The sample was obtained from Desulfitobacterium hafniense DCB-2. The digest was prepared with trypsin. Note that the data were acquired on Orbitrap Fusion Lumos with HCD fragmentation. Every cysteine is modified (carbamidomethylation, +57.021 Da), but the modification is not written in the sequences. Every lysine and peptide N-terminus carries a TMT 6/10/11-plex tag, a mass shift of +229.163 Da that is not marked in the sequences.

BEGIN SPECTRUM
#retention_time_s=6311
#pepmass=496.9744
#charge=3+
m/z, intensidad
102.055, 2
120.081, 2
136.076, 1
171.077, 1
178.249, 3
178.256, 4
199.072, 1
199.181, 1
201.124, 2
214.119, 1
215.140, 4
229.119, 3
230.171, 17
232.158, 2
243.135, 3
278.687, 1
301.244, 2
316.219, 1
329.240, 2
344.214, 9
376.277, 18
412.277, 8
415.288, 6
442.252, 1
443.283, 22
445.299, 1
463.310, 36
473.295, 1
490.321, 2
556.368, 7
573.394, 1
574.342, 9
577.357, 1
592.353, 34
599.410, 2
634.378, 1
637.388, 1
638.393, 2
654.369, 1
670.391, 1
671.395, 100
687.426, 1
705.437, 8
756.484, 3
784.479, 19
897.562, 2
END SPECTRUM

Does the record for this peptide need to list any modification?
No, nothing to report.

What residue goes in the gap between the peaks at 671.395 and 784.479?
That is a gap of 113.084, so it matches leucine or isoleucine (L/I) (residue mass 113.084).

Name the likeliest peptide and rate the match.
{"NVIDILESK": 0.99}

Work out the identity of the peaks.
102.055: imm(E) | 201.124: ID-28 internal | 215.140: LE-28 internal | 229.119: ID internal | 230.171: tag ion | 232.158: y(2)(2+) | 243.135: LE internal | 316.219: a(1) | 344.214: b(1) | 376.277: y(1) | 415.288: a(2) | 443.283: b(2) | 445.299: y(2)-18 | 463.310: y(2) | 556.368: b(3) | 574.342: y(3)-18 | 592.353: y(3) | 654.369: b(4)-17 | 671.395: b(4) | 687.426: y(4)-18 | 705.437: y(4) | 756.484: a(5) | 784.479: b(5) | 897.562: b(6)